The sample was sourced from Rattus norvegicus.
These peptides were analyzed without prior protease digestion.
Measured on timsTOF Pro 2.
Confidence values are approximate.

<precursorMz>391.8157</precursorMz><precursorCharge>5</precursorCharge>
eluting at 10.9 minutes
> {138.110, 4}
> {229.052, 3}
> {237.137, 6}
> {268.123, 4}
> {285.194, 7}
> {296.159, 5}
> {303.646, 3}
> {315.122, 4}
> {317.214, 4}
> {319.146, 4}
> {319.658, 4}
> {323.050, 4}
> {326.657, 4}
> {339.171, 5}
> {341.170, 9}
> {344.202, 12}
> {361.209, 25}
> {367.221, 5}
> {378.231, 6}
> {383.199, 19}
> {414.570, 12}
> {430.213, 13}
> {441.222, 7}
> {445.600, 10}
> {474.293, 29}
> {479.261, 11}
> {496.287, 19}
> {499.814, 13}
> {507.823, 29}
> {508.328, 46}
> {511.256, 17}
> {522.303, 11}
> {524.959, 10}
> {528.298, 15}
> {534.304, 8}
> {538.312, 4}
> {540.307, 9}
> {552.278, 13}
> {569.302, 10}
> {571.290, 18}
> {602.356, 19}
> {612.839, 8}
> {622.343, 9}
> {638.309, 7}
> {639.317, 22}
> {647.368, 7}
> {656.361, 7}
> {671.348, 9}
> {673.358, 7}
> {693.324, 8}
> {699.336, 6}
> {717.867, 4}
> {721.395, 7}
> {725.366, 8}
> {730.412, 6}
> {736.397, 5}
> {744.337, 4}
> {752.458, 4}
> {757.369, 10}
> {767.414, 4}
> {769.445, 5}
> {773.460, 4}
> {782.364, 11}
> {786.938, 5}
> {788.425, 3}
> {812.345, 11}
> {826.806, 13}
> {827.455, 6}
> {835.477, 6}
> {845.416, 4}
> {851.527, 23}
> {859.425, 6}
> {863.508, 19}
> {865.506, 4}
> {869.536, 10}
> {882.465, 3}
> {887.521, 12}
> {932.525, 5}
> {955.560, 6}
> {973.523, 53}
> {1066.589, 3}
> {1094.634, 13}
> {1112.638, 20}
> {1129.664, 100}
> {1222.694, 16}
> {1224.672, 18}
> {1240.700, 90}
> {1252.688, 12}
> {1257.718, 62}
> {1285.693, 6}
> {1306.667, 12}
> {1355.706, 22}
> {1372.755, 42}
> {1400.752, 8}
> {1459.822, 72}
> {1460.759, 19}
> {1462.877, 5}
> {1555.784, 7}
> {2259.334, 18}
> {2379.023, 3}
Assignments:
b6-NH3++	341.17
y3	361.21
b3	383.20
y4	474.29
b4-NH3	479.26
b4	496.29
y8++	507.82
y13+++	524.96
y5	602.36
y12-H2O++	721.40
y12++	730.41
y13++	786.94
y14++	835.48
y7-NH3	869.54
b15-NH3++	882.47
y9-NH3	1112.64
y9	1129.66
y10-NH3	1240.70
y10	1257.72
y11-NH3	1355.71
y11	1372.76
Rank 1: (ac)-SRPLSDQDKRKQISVR (confidence 99%)
Modified residues: acetylation on the N-terminus; Molecular formula: C81H143N29O27; Error: -14.7 ppm; Bond coverage: 10 of 15; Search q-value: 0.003; Protein: Glycogen phosphorylase, muscle form (Pygm, P09812); Taxon: Rattus norvegicus